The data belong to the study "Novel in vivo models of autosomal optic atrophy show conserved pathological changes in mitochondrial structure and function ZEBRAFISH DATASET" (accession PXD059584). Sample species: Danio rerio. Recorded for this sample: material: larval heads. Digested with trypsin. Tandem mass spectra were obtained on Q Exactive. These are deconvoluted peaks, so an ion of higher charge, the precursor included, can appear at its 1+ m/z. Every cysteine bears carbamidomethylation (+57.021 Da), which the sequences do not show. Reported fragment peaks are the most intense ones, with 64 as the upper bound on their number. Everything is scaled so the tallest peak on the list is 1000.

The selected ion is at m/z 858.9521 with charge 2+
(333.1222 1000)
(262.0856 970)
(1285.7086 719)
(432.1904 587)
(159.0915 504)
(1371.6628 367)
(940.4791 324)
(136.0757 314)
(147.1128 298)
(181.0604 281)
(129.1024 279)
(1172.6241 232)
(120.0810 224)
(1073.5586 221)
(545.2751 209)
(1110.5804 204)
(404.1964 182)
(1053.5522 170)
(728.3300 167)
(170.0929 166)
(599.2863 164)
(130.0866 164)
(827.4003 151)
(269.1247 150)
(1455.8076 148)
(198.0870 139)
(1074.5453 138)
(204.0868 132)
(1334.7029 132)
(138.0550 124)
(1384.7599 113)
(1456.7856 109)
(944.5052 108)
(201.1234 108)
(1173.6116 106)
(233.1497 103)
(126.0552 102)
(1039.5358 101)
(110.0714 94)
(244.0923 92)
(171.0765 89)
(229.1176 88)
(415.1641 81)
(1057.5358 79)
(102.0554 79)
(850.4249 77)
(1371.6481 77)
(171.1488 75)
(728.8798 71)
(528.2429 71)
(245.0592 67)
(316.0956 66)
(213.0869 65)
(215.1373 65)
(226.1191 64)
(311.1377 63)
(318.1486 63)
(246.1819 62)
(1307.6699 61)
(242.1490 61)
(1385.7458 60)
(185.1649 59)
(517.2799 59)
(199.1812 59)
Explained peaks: 233.15 y2 +LT; 944.51 y8; 1073.56 y9 +E; 1172.62 y10 +V; 1285.71 y11 +L; 1384.76 y12 +V; 1455.81 y13 +A; 262.09 b2 +NM[Oxidation]; 333.12 b3 +A; 432.19 b4 +V; 545.28 b5 +L; 1057.54 b9; 1371.66 b12 +AQD; 102.06 y1-H2O; 215.14 y2-H2O; 198.09 b2-CH4SO; 245.06 b2-NH3; 269.12 b3-CH4SO; 316.10 b3-NH3; 415.16 b4-NH3; 528.24 b5-NH3; 1039.54 b9-H2O; 1110.58 b10-H2O; 1307.67 b12-CH4SO; 404.20 a4; 517.28 a5; 850.42 precursor-NH3 2+; 201.12 internal-VE-CO; 229.12 internal-VE; 244.09 internal-QD; 318.15 internal-M[Oxidation]AV
Ranked matches:
1) NM[Oxidation]AVLVEQRAQDILT (confidence 99%)
Modifications: oxidation on M2
Molecular formula: C72H125N21O25S
Calculated mass: 1715.8876 Da
Mass error: +1.2 ppm
Matched intensity: 57%
Bonds covered: 9 of 14
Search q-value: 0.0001
From protein: 26S proteasome non-ATPase regulatory subunit 13 (psmd13, Q7ZU69)
Position in protein: 364-378
Organism: Danio rerio